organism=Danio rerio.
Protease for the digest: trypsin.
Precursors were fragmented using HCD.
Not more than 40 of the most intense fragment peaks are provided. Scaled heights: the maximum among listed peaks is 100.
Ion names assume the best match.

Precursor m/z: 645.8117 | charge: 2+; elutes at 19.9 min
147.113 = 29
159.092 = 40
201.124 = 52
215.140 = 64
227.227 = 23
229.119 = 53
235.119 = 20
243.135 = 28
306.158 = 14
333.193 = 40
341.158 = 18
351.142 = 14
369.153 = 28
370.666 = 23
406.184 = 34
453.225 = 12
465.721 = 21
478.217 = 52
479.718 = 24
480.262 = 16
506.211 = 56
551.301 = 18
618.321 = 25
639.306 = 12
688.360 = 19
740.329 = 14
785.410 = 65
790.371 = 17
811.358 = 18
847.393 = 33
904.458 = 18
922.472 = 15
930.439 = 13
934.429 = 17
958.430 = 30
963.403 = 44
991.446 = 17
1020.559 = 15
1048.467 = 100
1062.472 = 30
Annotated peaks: y1 = 147.113; Imm-W = 159.092; internal HP = 235.119; internal PHA = 306.158; y2 = 333.193; a4 = 341.158; b4-H2O = 351.142; b4 = 369.153; b7 2+ = 370.666; b8 2+ = 406.184; y7-NH3 2+ = 453.225; a5 = 478.217; b9 2+ = 479.718; y3 = 480.262; b5 = 506.211; y4 = 551.301; internal PHAFW = 639.306; y5 = 688.360; b7 = 740.329; y6 = 785.410; b8 = 811.358; y7 = 922.472; a9 = 930.439; b9 = 958.430
Putative peptide: SGSHHPHAFWK [secure, 99%]
PTMs: none
Formula: C60H79N19O14
Mass error: +2.7 ppm
Share of listed intensity explained: 53%
Bond coverage: 7 of 10
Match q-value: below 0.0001
Protein: Uncharacterized protein (LOC108179134, A0AC58IMU3)
Position in protein: 2167-2177
Protein's organism: Danio rerio